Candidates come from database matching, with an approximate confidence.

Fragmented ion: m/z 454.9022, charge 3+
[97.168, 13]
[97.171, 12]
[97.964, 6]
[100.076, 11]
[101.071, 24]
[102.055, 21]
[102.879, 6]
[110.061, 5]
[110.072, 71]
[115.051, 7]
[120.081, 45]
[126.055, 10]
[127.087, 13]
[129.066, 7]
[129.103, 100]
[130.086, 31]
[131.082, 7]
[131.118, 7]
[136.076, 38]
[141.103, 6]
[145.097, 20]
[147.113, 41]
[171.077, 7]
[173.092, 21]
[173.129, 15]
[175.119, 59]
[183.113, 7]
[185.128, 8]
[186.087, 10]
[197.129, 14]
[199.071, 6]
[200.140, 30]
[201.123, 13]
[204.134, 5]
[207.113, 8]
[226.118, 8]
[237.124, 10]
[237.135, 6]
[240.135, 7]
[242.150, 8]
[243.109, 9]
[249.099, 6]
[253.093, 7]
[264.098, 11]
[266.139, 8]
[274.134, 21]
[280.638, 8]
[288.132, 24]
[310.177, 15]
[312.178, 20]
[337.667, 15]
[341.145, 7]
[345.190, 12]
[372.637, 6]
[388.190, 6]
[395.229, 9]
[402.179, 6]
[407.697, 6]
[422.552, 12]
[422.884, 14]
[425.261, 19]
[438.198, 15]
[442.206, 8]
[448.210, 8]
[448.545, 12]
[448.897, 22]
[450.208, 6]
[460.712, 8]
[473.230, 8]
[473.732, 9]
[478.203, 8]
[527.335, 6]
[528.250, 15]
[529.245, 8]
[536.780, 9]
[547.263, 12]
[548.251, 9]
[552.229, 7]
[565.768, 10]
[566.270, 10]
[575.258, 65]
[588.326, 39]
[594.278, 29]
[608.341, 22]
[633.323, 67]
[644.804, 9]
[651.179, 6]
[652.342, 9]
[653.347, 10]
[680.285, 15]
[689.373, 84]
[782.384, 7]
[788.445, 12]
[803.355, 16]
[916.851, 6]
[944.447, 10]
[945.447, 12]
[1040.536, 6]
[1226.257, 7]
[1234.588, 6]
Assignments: {"175.119": "y1", "312.178": "y2", "425.261": "y3", "588.326": "y4", "689.373": "y5", "345.190": "y5²⁺", "788.445": "y6", "1040.536": "y8", "633.323": "y10²⁺", "422.552": "y10³⁺", "438.198": "b4", "575.258": "b5", "288.132": "b5²⁺", "337.667": "b6²⁺", "388.190": "b7²⁺", "460.712": "b8-H2O²⁺", "547.263": "a5", "448.897": "p-H2O³⁺", "341.145": "internal-PQD", "478.203": "internal-PQDH", "101.071": "Imm-Q", "110.072": "Imm-H", "136.076": "Imm-Y", "422.884": "y10³⁺ isotope"}
Top hit: PPQDHVTYLHR
P(correct): 99%
Monoisotopic mass: 1361.6840 Da
Cleavages seen: 9 of 10
Observed mass: 1361.685 Da
Termini: one end was not made by the enzyme
Order not fixed by the main ion series: P2-Q3

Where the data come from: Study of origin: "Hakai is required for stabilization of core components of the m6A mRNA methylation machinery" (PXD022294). The sample analysed here came from Drosophila melanogaster. The study asks how the E3 ubiquitin ligase Hakai contributes to the m6A mRNA methyltransferase complex in Drosophila S2R+ cells. Proteome analyses compared Hakai-depleted cells with lacZ dsRNA control cells using SILAC forward and reverse label swaps, and label-free proteomes were acquired for control knockdowns. enzyme=trypsin. Peptides were fragmented with HCD and the spectra were recorded on Q Exactive Plus.